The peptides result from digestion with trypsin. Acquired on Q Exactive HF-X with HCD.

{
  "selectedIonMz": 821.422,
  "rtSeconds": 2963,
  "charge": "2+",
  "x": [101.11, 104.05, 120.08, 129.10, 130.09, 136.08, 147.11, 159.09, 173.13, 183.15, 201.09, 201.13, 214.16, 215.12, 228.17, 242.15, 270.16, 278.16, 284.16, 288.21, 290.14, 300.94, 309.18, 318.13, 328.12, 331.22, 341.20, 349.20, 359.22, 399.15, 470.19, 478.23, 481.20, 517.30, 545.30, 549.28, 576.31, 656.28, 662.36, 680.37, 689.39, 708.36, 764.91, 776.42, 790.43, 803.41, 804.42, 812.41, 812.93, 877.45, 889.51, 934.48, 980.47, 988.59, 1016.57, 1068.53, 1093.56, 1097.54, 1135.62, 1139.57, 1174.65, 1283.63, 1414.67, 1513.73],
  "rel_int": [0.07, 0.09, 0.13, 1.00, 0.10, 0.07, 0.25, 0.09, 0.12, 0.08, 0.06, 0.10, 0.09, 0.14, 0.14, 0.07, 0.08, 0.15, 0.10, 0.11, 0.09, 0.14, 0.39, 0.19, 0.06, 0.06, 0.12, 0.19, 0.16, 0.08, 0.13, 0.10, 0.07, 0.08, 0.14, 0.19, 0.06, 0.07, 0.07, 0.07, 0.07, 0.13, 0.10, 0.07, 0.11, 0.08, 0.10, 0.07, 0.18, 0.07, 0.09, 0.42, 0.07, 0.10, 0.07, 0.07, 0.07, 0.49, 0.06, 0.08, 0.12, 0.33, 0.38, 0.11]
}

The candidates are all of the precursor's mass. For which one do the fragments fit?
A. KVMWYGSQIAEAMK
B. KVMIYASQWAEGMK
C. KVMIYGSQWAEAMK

It's A: KVMWYGSQIAEAMK.

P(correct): 0.99
Peak assignments:
101.11 a1
104.05 imm(M)
129.10 y1-H2O
130.09 y1-NH3
136.08 imm(Y)
147.11 y1
159.09 imm(W)
201.09 int. AE
214.16 int. QI-CO
228.17 b2
242.15 int. QI
278.16 y2
290.14 int. MW-CO
318.13 int. MW
331.22 a3
341.20 b3-H2O
349.20 y3
359.22 b3
478.23 y4
481.20 int. MWY
545.30 b4
549.28 y5
662.36 y6
680.37 a5
708.36 b5
790.43 y7
812.41 prec-H2O^2
877.45 y8
934.48 y9
980.47 b8
1093.56 b9
1097.54 y10
1283.63 y11
1414.67 y12
1513.73 y13